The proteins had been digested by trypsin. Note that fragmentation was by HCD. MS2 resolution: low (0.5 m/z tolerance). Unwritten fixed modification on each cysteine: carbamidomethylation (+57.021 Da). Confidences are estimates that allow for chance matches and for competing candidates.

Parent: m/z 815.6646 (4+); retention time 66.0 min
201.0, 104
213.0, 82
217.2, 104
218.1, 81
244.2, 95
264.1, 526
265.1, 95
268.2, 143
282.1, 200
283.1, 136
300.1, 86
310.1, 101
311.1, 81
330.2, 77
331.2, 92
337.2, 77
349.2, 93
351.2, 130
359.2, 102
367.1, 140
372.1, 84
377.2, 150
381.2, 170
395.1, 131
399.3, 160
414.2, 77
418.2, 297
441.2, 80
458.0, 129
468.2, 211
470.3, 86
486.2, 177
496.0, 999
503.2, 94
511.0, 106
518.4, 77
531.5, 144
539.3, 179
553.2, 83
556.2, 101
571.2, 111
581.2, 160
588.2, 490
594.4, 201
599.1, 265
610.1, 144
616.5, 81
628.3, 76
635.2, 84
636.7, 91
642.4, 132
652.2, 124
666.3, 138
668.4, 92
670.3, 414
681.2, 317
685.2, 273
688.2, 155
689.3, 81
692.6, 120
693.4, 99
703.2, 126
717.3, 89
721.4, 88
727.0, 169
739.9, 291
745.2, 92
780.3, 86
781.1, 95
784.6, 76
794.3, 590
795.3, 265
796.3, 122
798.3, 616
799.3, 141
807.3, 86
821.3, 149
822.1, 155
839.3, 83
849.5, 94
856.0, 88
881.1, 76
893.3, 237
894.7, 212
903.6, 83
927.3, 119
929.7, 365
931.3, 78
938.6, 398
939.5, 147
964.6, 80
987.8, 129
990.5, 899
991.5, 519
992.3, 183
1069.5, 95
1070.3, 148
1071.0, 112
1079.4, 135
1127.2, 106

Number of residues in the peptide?
The peptide is 28 residues long.

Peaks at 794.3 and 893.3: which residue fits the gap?
Measured gap 99.0 versus residue mass 99.1: a match to valine (V).

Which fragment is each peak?
y3 at 381.2; b4 at 458.0; y9++ at 496.0; b5-NH3 at 588.2; y5 at 594.4; b11++ at 666.3; y6 at 681.2; b12++ at 739.9; y7 at 794.3; y7 13C at 795.3; b13++ at 821.3; y8 at 893.3; b15++ at 938.6; y9 at 990.5; y9 13C at 991.5

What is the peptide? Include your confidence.
AKEEFEEFLHAFYFSPPSIPVISNVYAK, probability 99%

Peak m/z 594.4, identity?
For m/z 594.4, the assignment is y5: the last 5 residues (NVYAK), charge 1+.

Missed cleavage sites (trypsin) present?
Number missed: 1, directly after K2.

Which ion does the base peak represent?
At m/z 496.0 the ion is y9++, which denotes the last 9 residues (PVISNVYAK), charge 2+.